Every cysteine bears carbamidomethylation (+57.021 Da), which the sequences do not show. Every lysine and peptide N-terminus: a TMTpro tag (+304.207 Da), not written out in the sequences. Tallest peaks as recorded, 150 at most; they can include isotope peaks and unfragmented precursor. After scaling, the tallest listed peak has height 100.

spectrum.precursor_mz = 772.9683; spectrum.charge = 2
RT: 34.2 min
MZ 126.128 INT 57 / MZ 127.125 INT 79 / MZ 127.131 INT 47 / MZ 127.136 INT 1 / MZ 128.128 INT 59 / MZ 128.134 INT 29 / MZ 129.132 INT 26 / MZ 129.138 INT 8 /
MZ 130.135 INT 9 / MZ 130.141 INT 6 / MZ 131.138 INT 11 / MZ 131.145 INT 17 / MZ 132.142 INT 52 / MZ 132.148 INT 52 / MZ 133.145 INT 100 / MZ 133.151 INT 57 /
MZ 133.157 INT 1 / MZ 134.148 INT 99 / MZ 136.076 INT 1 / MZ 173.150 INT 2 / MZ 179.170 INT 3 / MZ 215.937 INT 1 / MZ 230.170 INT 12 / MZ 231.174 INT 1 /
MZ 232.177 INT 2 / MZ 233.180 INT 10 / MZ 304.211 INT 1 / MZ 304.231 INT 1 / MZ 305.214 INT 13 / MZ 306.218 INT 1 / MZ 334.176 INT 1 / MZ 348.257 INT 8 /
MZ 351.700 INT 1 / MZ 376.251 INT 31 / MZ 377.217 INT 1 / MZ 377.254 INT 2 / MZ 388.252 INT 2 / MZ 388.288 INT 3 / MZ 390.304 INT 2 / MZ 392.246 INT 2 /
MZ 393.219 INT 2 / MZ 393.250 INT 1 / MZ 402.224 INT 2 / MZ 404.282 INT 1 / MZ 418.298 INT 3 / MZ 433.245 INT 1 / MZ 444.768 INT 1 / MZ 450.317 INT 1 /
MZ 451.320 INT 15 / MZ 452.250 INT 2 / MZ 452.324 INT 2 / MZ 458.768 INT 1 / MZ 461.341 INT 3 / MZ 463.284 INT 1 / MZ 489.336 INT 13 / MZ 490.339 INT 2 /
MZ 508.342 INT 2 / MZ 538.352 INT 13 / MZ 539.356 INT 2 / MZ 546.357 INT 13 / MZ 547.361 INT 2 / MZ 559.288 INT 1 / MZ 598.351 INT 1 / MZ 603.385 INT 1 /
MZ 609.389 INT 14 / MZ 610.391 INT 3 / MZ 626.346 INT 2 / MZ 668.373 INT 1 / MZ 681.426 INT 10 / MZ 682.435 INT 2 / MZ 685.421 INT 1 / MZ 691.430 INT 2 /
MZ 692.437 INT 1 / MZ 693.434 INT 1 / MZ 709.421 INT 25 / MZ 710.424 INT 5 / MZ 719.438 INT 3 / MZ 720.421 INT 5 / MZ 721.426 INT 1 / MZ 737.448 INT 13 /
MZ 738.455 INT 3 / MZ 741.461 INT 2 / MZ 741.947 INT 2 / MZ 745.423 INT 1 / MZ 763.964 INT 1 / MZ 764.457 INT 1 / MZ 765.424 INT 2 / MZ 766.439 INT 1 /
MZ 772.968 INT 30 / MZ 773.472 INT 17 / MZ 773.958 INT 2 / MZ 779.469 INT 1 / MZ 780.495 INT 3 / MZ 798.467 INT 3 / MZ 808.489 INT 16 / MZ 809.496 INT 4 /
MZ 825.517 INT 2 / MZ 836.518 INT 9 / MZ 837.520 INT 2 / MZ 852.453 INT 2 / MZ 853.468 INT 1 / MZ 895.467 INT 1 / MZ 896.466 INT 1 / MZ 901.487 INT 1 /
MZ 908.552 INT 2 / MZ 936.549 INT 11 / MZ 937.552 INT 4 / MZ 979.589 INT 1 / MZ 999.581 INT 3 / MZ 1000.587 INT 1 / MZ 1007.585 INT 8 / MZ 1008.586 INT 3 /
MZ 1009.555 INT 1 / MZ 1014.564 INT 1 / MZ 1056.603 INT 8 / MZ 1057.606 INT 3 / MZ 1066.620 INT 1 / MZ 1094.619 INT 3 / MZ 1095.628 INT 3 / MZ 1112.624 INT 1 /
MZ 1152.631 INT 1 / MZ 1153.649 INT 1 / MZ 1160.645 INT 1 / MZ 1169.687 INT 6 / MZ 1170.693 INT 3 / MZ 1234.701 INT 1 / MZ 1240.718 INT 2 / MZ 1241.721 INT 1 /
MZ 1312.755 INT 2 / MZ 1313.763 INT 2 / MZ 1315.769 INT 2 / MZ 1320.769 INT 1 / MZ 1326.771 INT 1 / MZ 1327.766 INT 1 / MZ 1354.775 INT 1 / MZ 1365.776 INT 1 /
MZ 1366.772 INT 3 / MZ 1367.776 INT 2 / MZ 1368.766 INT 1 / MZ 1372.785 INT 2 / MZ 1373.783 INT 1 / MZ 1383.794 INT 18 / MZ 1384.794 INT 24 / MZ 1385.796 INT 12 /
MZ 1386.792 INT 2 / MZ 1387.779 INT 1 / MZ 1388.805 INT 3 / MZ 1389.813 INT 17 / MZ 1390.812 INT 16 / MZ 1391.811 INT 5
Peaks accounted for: 451.320 y1 | 538.352 y2 | 609.389 y3 | 737.448 y4 | 836.518 y5 | 999.581 y6 | 1056.603 y7 | 1169.687 y8 | 376.251 b1 | 489.336 b2 | 546.357 b3 | 709.421 b4 | 808.489 b5 | 936.549 b6 | 1007.585 b7 | 1094.619 b8 | 719.438 y4-H2O | 720.421 y4-NH3 | 348.257 a1 | 461.341 a2 | 681.426 a4 | 780.495 a5 | 908.552 a6 | 979.589 a7 | 1066.620 a8 | 763.964 precursor-H2O²⁺ | 764.457 precursor-NH3²⁺ | 772.968 precursor²⁺ | 334.176 int(LGY) | 433.245 int(LGYV) | 136.076 imm Y | 305.214 cleaved tag | 126.128 reporter | 127.125 reporter | 127.131 reporter | 127.136 reporter | 128.128 reporter | 128.134 reporter | 129.132 reporter | 129.138 reporter | 130.135 reporter | 130.141 reporter | 131.138 reporter | 131.145 reporter | 132.142 reporter | 132.148 reporter | 133.145 reporter | 133.151 reporter | 133.157 reporter | 134.148 reporter | 306.218 cleaved tag+i | 377.254 b1+i | 452.324 y1+i | 490.339 b2+i | 539.356 y2+i | 547.361 b3+i | 610.391 y3+i | 682.435 a4+i | 710.424 b4+i | 721.426 y4-NH3+i | 738.455 y4+i | 773.472 precursor²⁺+i | 809.496 b5+i | 837.520 y5+i | 937.552 b6+i | 1000.587 y6+i | 1008.586 b7+i | 1057.606 y7+i | 1095.628 b8+i | 1170.693 y8+i
Peptide: ALGYVQASK [firm]
Modifications: only the fixed ones | Formula: C58[13C]14H119N13[15N]4O19 | Theoretical neutral mass: 1543.9219 Da | Backbone bonds with an ion: 8 of 8 | Protein's organism: Homo sapiens | Peptide ends: one end was not made by the enzyme | Stretches of unproven order: none

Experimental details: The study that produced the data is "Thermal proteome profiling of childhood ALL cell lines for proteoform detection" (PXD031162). The origin of the sample is Homo sapiens. Experimental condition: material: cells; health: childhood B cell precursor acute lymphoblastic leukemia; extract: soluble protein after heat treatment; fraction: 56. Digest: trypsin. The instrument in this experiment was Q Exactive HF; ions were fragmented by HCD.